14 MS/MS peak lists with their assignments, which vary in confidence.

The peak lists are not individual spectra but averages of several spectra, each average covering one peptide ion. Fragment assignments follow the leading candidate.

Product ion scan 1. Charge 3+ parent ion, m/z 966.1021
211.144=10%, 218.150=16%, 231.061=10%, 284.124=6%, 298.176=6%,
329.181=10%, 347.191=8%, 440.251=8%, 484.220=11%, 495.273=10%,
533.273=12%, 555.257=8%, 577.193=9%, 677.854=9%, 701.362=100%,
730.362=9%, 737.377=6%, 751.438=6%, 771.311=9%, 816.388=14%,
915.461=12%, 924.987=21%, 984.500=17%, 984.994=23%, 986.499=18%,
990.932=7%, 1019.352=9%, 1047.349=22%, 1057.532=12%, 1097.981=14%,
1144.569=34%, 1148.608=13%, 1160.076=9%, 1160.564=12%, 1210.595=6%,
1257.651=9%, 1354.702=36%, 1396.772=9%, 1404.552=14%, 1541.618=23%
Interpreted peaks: y2 at 218.150, y3 at 347.191, y4 at 533.273, y6 at 701.362, y7 at 816.388, y8 at 915.461, y9 at 986.499, y10 at 1057.532, y11 at 1144.569, y12 at 1257.651, y13 at 1354.702, y13²⁺ at 677.854, y21²⁺ at 1160.564, b2 at 231.061, b5 at 577.193, b9 at 1047.349, y3-H2O at 329.181, y14-H2O²⁺ at 737.377, y18-H2O²⁺ at 984.994, a9 at 1019.352, int. PL at 211.144, int. DPA at 284.124, int. PLS at 298.176, int. PLSAA at 440.251, int. PAWE at 484.220, int. PAWEA at 555.257
Best match: DDMNTSDMHPF[+0.9840]IHPLSAAVDPAWEAK [0.99]
Molecular formula: C127H186N32O42S2
Theoretical neutral mass: 2895.2844 Da
Order not fixed by the main ion series: M3-T5, S6-H9, P10-H13, P21-A22, A25-K26

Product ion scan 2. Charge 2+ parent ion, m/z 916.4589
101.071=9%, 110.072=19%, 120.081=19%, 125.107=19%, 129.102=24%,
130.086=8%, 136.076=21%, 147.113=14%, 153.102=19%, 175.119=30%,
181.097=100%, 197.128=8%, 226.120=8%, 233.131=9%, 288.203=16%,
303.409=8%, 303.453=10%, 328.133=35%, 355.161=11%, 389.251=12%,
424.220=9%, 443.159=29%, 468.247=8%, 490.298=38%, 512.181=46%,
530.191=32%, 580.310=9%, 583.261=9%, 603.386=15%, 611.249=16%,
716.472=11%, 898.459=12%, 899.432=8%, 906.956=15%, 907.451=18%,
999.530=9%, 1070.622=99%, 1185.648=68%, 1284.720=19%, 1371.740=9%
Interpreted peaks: y1 at 175.119, y2 at 288.203, y3 at 389.251, y4 at 490.298, y5 at 603.386, y6 at 716.472, y9 at 1070.622, y10 at 1185.648, y11 at 1284.720, y12 at 1371.740, b2-H2O at 181.097, b3-H2O at 328.133, b4-H2O at 443.159, b5-H2O at 530.191, precursor-H2O²⁺ at 907.451, int. PQ at 226.120, int. PQE at 355.161, int. PQEL at 468.247, immonium Q at 101.071
Best match: [+42.0106]-VGM[+15.9949]DSVDPQELITTLR [0.99]
Molecular formula: C77H130N20O29S
Theoretical neutral mass: 1830.9033 Da
Order not fixed by the main ion series: V1-D4, P8-E10

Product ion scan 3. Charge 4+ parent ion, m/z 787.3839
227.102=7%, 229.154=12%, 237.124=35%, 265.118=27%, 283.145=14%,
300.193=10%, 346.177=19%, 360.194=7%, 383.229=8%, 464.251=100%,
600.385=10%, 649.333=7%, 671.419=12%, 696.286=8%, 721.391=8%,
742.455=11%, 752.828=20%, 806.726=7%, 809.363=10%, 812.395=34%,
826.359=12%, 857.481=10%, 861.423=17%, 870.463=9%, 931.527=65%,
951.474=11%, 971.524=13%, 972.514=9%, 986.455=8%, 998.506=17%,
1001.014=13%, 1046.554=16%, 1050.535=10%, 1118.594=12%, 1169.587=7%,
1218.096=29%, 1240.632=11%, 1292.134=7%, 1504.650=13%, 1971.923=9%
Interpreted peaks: y4 at 464.251, y7 at 721.391, y9 at 931.527, y10 at 1046.554, y12²⁺ at 649.333, y16²⁺ at 870.463, b3 at 300.193, b4-H2O at 383.229, int. MLT at 346.177
Best match: SLVTYFPESN[+0.9840]HMLTLDNHDPLSGIPGYK [0.85] / another sequence or form [0.15]
Molecular formula: C142H212N34O45S
Theoretical neutral mass: 3145.5067 Da
Order not fixed by the main ion series: S1-V3, T4-M12, L13-D16, N17-H18, P20-L21, S22-I24, P25-K28

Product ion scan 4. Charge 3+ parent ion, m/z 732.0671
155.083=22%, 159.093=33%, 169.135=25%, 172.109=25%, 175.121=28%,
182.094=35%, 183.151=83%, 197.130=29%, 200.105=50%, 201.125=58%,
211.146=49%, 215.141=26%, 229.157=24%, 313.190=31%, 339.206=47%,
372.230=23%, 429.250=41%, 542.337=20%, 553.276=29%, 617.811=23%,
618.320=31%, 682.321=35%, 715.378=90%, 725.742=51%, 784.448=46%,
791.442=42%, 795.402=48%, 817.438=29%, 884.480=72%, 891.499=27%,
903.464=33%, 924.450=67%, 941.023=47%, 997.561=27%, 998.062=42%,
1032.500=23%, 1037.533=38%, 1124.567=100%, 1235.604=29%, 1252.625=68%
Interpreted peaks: y3 at 372.230, y4 at 429.250, y5 at 542.337, y14²⁺ at 791.442, y15²⁺ at 884.480, y16²⁺ at 941.023, y17²⁺ at 997.561, immonium W at 159.093, y17²⁺ iso1 at 998.062
Best match: Q[+0.9840]AILWQDLDRVLAEIGPQK [0.75] / QAILWQ[+0.9840]DLDRVLAEIGPQK [0.15]
Too few site-determining ions to place the modification firmly.

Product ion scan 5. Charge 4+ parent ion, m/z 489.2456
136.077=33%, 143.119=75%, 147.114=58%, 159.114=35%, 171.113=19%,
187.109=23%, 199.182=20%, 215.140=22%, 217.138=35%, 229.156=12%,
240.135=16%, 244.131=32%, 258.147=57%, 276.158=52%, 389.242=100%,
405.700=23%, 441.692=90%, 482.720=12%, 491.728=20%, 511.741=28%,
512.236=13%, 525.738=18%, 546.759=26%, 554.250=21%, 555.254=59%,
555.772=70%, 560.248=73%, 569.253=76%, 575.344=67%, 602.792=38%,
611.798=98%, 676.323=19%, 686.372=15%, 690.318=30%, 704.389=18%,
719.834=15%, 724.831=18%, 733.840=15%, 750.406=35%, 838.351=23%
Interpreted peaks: y1 at 147.114, y2 at 276.158, y3 at 389.242, y5 at 575.344, y6 at 704.389, b2 at 171.113, y2-H2O at 258.147, y6-H2O at 686.372, a2 at 143.119
Best match: GLMLNVTDPASIESVLEK, carrying a potassium ion in place of a proton (+37.956 Da) at an undetermined site [0.90]

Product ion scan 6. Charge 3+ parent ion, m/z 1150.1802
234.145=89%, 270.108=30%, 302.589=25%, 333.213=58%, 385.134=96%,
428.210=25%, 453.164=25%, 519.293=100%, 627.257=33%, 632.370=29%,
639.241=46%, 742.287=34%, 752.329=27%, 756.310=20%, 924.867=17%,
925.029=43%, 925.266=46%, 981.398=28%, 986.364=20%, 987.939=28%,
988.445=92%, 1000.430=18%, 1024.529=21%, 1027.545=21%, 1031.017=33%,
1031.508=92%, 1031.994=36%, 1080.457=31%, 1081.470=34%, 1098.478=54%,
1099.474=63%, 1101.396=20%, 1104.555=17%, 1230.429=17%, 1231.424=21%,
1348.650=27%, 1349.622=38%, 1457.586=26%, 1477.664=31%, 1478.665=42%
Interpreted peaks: y2 at 234.145, y3 at 333.213, y4 at 519.293, y5 at 632.370, y9 at 1104.555, y12 at 1477.664, y17²⁺ at 987.939, b19-H2O²⁺ at 1099.474, int. PGD at 270.108, int. PGDD at 385.134, int. PGDDIE at 627.257, int. PEDWLD at 756.310, y12 iso1 at 1478.665
Best match: M[+15.9949]TKQPEDWLDDVPGDDIEDEDDEIIWVSK [0.70] / MTKQPEDW[+15.9949]LDDVPGDDIEDEDDEIIWVSK [0.15]
Too few site-determining ions to place the modification firmly.

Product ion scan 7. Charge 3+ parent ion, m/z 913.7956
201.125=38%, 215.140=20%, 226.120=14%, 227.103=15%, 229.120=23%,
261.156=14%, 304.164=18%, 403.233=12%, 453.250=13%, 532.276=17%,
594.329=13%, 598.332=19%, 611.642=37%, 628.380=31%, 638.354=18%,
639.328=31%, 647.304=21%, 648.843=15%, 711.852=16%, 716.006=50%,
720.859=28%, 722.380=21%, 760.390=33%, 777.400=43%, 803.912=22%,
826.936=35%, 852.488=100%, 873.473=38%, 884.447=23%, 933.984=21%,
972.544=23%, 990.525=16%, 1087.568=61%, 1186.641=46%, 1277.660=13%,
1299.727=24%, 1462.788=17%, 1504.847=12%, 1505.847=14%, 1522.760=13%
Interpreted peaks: y2 at 261.156, y4 at 403.233, y5 at 532.276, y6 at 647.304, y7 at 760.390, y8 at 873.473, y9 at 972.544, y10 at 1087.568, y11 at 1186.641, y12 at 1299.727, y13 at 1462.788, b2 at 229.120, b17²⁺ at 990.525, a2 at 201.125
Best match: DIFTKKDEDGN[+14.0157]YLVDVILDEAANK [0.99]
Molecular formula: C121H191N29O43
Theoretical neutral mass: 2738.3651 Da
Order not fixed by the main ion series: D1-I2, F3-N11, N23-K24

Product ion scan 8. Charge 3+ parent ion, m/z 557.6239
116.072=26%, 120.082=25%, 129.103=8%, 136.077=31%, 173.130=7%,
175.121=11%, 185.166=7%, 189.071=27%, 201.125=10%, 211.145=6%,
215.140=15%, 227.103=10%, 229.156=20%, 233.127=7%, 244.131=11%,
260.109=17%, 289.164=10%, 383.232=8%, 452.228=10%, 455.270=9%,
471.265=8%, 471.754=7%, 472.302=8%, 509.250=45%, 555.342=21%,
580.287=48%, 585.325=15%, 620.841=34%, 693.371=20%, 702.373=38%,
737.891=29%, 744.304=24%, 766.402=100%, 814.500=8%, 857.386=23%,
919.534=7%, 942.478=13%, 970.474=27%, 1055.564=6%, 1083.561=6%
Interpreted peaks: y1 at 175.121, y3 at 289.164, y4 at 452.228, y5 at 509.250, y6 at 580.287, y7 at 693.371, y9 at 919.534, immonium Y at 136.077
Best match: M[+15.9949]GAYAIELLLAGYGGR [0.90]
Molecular formula: C75H119N19O22S
Theoretical neutral mass: 1669.8498 Da
Order not fixed by the main ion series: M1-E7

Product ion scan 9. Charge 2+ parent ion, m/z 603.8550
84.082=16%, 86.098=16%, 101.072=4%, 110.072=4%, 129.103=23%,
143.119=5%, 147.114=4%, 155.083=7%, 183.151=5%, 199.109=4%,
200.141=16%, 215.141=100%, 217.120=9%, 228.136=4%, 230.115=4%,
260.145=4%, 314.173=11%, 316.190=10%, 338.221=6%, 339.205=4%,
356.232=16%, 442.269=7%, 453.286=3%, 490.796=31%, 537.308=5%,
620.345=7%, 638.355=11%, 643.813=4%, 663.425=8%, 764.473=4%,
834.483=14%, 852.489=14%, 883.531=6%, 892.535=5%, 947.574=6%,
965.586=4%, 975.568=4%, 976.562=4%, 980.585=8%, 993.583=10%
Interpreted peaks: y8 at 834.483, y9 at 947.574, b2 at 260.145, b5-H2O²⁺ at 316.190, immonium K-NH3 at 84.082, immonium L/I at 86.098
Best match: MKIYLVGGAVR [0.60] / another sequence or form [0.40]

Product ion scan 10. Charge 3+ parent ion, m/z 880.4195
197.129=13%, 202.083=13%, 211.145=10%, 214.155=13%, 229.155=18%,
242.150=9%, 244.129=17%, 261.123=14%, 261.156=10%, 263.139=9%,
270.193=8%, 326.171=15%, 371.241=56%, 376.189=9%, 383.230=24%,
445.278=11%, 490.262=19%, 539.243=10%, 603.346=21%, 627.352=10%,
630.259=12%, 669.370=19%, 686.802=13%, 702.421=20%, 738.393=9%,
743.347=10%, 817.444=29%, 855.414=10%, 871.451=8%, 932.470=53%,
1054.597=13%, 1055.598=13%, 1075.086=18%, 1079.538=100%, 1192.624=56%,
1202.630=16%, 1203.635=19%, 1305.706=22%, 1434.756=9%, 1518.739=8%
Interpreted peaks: y4 at 490.262, y5 at 603.346, y6 at 702.421, y7 at 817.444, y8 at 932.470, y9 at 1079.538, y10 at 1192.624, y11 at 1305.706, y12 at 1434.756, b2 at 270.193, b3 at 371.241, b6 at 669.370, int. SN at 202.083, int. LF at 261.156, int. LFD at 376.189
Best match: RLTPSNC[+305.0682]QELLFDDVLSVER [0.99]
Molecular formula: C110H179N31O40S2
Theoretical neutral mass: 2638.2367 Da
Order not fixed by the main ion series: R1-L2, P4-N6, C7-Q8, S17-R20

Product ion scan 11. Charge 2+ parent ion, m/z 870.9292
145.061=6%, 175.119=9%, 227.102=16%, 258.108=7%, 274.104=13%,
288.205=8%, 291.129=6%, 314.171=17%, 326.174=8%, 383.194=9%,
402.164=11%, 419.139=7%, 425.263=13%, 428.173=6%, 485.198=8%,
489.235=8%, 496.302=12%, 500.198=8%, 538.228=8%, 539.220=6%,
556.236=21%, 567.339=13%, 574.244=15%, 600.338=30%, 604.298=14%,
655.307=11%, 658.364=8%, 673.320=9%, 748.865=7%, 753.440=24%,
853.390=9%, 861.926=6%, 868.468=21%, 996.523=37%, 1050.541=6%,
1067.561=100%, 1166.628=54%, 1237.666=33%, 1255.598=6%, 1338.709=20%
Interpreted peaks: y1 at 175.119, y2 at 288.205, y3 at 425.263, y4 at 496.302, y5 at 567.339, y7 at 753.440, y8 at 868.468, y9 at 996.523, y10 at 1067.561, y11 at 1166.628, y12 at 1237.666, y13 at 1338.709, b2 at 145.061, b3 at 274.104, y10-NH3 at 1050.541, precursor-H2O²⁺ at 861.926, int. AQDS at 402.164
Best match: SGEQ[+0.9840]TAVAQDSVAAHLR [0.98]
Molecular formula: C71H117N23O28
Theoretical neutral mass: 1739.8438 Da
Order not fixed by the main ion series: S1-G2, S11-V12

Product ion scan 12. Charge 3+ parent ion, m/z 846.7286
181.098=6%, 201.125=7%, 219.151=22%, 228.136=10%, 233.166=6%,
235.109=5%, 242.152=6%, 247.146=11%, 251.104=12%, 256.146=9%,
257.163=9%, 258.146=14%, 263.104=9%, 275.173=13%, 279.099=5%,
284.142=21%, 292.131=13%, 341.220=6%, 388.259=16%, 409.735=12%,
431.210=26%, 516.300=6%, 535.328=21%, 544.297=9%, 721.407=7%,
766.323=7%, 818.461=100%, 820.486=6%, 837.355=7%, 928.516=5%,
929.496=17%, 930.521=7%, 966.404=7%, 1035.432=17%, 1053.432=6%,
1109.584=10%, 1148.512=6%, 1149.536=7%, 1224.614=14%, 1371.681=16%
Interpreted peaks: y2 at 275.173, y3 at 388.259, y4 at 535.328, y5 at 721.407, y6 at 818.461, y6²⁺ at 409.735, y8 at 1109.584, y9 at 1224.614, b2 at 247.146, b7 at 766.323, b9 at 966.404, y2-H2O at 257.163, y2-NH3 at 258.146, y7-NH3 at 929.496, b10-H2O at 1035.432, b11-H2O at 1148.512, a2 at 219.151, int. SI at 201.125, int. FS at 235.109, int. IQ at 242.152, int. DY-CO at 251.104, int. PW-CO at 256.146, int. DY at 279.099, int. PW at 284.142, int. YQ at 292.131, int. PWF at 431.210, int. PWFI at 544.297
Best match: VFSSTEDAESIF[+0.9840]DYQPWFIQK [0.99]
Molecular formula: C119H164N24O38
Theoretical neutral mass: 2537.1638 Da
Order not fixed by the main ion series: V1-F2, S3-D7, A8-E9, S10-F12, Y14-Q15, Q20-K21

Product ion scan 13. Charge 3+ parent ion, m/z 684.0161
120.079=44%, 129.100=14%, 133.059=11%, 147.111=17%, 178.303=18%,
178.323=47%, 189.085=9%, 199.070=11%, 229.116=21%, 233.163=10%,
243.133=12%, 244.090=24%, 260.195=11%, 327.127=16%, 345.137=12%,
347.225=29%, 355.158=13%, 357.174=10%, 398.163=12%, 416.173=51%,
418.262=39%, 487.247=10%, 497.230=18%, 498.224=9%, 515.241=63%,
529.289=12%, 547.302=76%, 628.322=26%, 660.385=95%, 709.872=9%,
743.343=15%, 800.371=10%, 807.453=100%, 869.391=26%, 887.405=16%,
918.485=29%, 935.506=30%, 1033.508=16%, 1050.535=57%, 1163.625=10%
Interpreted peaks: y1 at 147.111, y2 at 260.195, y3 at 347.225, y4 at 418.262, y5 at 547.302, y6 at 660.385, y7 at 807.453, y8 at 935.506, y9 at 1050.535, y10 at 1163.625, b3 at 345.137, b4 at 416.173, b5 at 515.241, b6 at 628.322, b7 at 743.343, b8 at 800.371, b9 at 887.405, y1-H2O at 129.100, y5-H2O at 529.289, y8-NH3 at 918.485, y9-NH3 at 1033.508, b2-H2O at 199.070, b3-H2O at 327.127, b4-H2O at 398.163, b5-H2O at 497.230, b9-H2O at 869.391, a2 at 189.085, a5 at 487.247, int. LD at 229.116, int. IE at 243.133, int. DQ at 244.090, int. LDQ at 357.174, immonium F at 120.079
Best match: N[+0.9840]TQAVLDGSLDQFIEASLK [0.70] / NTQ[+0.9840]AVLDGSLDQFIEASLK [0.30]
Too few site-determining ions to place the modification firmly.

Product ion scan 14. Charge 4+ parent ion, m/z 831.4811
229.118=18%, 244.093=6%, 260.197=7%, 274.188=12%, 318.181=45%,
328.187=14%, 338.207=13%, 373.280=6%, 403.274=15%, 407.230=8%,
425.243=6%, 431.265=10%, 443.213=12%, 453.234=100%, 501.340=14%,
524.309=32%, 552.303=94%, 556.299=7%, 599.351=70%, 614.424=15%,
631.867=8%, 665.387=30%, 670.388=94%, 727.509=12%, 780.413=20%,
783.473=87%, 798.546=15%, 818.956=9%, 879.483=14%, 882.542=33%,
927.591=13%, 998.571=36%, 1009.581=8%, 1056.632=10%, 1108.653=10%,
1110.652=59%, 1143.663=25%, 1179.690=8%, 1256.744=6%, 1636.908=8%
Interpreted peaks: y2 at 260.197, y3 at 373.280, y4 at 501.340, y5 at 614.424, y6 at 727.509, y7 at 798.546, y8 at 927.591, y9 at 1056.632, y10 at 1143.663, y11 at 1256.744, b3 at 318.181, b4 at 431.265, a4 at 403.274
Best match: FGLIPEFIGRLPVVATLNELSEEALIQILK [0.90]
Molecular formula: C156H256N36O43
Theoretical neutral mass: 3321.8952 Da
Order not fixed by the main ion series: F1-L3, P5-E19, L29-K30

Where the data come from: The sample originates from Escherichia coli. Fragmentation type: HCD.